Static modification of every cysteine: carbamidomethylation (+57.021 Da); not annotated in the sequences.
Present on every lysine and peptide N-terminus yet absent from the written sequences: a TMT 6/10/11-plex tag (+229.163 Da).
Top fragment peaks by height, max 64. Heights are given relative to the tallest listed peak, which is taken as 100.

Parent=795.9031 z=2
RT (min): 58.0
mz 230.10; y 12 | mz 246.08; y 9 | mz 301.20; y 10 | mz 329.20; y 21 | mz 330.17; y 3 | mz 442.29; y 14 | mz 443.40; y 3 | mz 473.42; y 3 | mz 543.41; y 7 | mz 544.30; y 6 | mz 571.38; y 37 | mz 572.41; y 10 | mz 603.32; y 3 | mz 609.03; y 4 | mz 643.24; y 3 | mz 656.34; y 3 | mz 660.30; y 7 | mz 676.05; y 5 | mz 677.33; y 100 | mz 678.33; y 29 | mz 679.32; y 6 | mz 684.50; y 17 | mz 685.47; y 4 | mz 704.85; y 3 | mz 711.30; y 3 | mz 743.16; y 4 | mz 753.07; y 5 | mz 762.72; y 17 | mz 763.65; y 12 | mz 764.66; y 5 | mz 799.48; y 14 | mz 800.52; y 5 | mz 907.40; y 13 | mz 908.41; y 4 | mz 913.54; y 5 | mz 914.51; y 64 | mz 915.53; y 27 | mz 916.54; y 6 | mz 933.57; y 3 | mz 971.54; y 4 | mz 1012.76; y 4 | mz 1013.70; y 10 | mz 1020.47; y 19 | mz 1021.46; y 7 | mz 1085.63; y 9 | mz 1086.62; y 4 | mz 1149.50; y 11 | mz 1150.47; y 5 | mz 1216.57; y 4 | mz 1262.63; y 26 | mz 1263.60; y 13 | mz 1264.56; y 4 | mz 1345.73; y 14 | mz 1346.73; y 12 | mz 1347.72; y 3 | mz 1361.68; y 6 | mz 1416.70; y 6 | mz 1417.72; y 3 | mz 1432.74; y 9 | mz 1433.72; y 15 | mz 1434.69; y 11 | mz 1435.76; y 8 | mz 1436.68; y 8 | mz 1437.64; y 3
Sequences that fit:
1. VLELDDGNMEAR 99%
Modified residues: only the fixed ones
Elemental formula: C63[13C]4H112N17[15N]O24S
Monoisotopic mass: 1589.7922 Da
Explained intensity: 74%
Bonds covered: 11 of 11
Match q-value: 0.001
Measured neutral mass: 1589.792 Da
Order not shown by the fragments: none
Annotated peaks:
| m/z | ion |
|---|---|
| 246.08 | y2 |
| 677.33 | y6 |
| 907.40 | y8 |
| 1020.47 | y9 |
| 1149.50 | y10 |
| 1262.63 | y11 |
| 329.20 | b1 |
| 442.29 | b2 |
| 571.38 | b3 |
| 684.50 | b4 |
| 799.48 | b5 |
| 914.51 | b6 |
| 971.54 | b7 |
| 1085.63 | b8 |
| 1216.57 | b9 |
| 1345.73 | b10 |
| 1416.70 | b11 |
| 603.32 | y5-NH3 |
| 660.30 | y6-NH3 |
| 301.20 | a1 |
| 543.41 | a3 |
| 443.40 | b2 iso1 |
| 572.41 | b3 iso1 |
| 678.33 | y6 iso1 |
| 685.47 | b4 iso1 |
| 800.52 | b5 iso1 |
| 908.41 | y8 iso1 |
| 915.53 | b6 iso1 |
| 1021.46 | y9 iso1 |
| 1086.62 | b8 iso1 |
| 1150.47 | y10 iso1 |
| 1263.60 | y11 iso1 |
| 1346.73 | b10 iso1 |
| 1417.72 | b11 iso1 |

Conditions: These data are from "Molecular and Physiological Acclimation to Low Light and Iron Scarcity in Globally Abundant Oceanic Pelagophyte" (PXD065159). The sample is from Pelagomonas calceolata. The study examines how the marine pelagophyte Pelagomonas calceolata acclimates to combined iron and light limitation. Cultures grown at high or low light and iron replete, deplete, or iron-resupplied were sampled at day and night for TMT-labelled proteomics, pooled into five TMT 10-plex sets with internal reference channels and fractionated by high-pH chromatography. Proteolysis was carried out with trypsin. Mass spectrometer: LTQ Orbitrap Velos. Fragmentation method: CID. MS2 resolution: low (0.5 m/z tolerance).